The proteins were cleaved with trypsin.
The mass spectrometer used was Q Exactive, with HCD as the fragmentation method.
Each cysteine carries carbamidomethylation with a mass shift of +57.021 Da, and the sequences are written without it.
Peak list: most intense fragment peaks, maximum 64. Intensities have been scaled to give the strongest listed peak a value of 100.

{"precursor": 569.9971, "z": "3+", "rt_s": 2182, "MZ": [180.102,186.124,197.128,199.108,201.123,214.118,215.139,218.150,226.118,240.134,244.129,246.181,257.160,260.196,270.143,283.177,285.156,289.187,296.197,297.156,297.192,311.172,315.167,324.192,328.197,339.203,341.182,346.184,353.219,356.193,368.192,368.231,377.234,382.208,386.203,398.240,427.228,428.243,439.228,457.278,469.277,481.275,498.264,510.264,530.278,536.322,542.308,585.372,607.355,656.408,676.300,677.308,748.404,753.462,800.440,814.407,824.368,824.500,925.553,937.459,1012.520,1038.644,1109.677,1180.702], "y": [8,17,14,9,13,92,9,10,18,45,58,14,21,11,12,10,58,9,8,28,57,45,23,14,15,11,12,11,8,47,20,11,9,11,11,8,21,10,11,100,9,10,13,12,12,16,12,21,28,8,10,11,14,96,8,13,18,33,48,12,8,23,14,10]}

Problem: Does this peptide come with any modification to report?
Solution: No, none.

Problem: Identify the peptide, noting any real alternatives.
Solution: TAAAAAAAALTAPAKPAAAK, confident

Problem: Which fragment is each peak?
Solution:
457.278 y5
753.462 y8
214.118 AAA internal
285.156 AAAA internal
244.129 b3
297.192 PAK internal
925.553 y10
240.134 APA internal
311.172 PAAA internal
824.500 y9
297.156 b4-H2O
315.167 b4
585.372 y6
368.192 b5-H2O
226.118 b3-H2O
536.322 PAKPAA internal
197.128 LT-H2O internal
1109.677 y12
201.123 y2-NH3
510.264 b7-H2O
270.143 TAP internal
341.182 TAPA internal
368.231 APAK internal
386.203 b5
439.228 b6-H2O
1180.702 y13
218.150 y2
215.139 LT internal
289.187 y3
377.234 y8++
656.408 y7

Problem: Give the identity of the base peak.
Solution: m/z 457.278 is identified as y5, representing the last 5 residues (PAAAK), charge 1+.

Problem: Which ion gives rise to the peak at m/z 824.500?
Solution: m/z 824.500 is labelled y9, which refers to the last 9 residues (APAKPAAAK), charge 1+.

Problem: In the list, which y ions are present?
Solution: y2, y3, y5, y6, y7, y8, y9, y10, y12 and y13.

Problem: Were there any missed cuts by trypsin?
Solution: Missed cleavages: none.